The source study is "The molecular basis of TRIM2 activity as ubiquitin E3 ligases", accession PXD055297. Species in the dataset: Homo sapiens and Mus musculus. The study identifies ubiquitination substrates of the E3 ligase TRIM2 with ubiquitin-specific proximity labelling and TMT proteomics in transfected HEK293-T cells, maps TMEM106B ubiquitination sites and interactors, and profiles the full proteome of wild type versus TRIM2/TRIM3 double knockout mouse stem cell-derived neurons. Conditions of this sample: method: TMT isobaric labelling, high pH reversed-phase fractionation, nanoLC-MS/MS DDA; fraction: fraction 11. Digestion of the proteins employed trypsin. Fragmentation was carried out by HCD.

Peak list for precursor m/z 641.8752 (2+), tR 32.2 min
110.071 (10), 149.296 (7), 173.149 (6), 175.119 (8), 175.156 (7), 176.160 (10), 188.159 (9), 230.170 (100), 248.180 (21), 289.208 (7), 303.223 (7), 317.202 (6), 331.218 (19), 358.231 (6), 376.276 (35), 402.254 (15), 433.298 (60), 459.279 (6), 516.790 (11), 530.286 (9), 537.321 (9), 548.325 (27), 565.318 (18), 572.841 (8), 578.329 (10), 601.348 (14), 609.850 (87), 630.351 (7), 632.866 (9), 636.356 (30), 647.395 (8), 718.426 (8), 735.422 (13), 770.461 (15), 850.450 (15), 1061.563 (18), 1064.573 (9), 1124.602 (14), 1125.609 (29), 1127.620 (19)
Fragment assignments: 230.170 -> whole tag, 289.208 -> a1, 317.202 -> b1, 376.276 -> y1, 433.298 -> y2, 537.321 -> a3, 548.325 -> y3, 565.318 -> b3, 632.866 -> p-H2O++, 636.356 -> b4, 647.395 -> y4, 718.426 -> y5, 735.422 -> b5, 850.450 -> b6
Top candidate: (tmt)-STFAVDGK(tmt)
Posterior probability: 99%
Other candidates: n/a
Molecular formula: C52[13C]8H97N11[15N]2O17; Monoisotopic mass: 1281.7334 Da; Mass error: +1.9 ppm; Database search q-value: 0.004; Neutral mass: 1281.736 Da; Cleavage: one end was not made by the enzyme; Order not fixed by the main ion series: T2-F3